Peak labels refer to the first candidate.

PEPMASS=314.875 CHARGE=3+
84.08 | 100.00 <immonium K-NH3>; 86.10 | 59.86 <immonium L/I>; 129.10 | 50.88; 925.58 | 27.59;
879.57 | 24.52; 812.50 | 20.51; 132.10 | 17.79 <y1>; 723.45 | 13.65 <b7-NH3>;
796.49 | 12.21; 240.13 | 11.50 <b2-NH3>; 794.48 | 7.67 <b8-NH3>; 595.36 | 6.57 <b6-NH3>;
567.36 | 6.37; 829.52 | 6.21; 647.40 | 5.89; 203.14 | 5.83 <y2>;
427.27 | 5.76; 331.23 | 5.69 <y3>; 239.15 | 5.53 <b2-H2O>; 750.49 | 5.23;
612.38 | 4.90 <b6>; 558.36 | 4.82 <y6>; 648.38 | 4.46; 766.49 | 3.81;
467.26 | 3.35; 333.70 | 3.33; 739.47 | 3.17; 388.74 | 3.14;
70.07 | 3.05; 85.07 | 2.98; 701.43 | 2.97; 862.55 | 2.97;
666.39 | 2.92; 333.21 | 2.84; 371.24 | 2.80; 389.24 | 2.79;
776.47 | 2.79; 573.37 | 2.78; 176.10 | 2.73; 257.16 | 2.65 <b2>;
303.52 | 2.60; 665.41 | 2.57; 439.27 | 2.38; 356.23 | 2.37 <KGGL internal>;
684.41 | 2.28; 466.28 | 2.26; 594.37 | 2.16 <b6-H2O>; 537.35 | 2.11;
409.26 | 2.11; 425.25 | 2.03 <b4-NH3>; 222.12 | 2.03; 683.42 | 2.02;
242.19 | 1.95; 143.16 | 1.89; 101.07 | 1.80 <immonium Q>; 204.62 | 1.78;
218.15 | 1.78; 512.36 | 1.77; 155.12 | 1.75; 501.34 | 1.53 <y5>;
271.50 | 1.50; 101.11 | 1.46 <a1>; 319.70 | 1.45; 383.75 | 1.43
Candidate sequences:
* KQKGGLKAL, probability 0.99
Modified residues: none
Elemental formula: C42H79N13O11
Bonds covered: 6 of 8
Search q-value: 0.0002
Taxon: Homo sapiens
Precursor neutral mass: 941.603 Da
Residues the ladder does not order: K1-Q2, G5-L6

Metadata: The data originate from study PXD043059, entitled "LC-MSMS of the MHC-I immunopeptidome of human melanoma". The origin of the sample is Homo sapiens. Conditions of this sample: extract: MHC class I immunoprecipitated peptides. Sample preparation did not include digestion with a protease. Measured on orbitrap.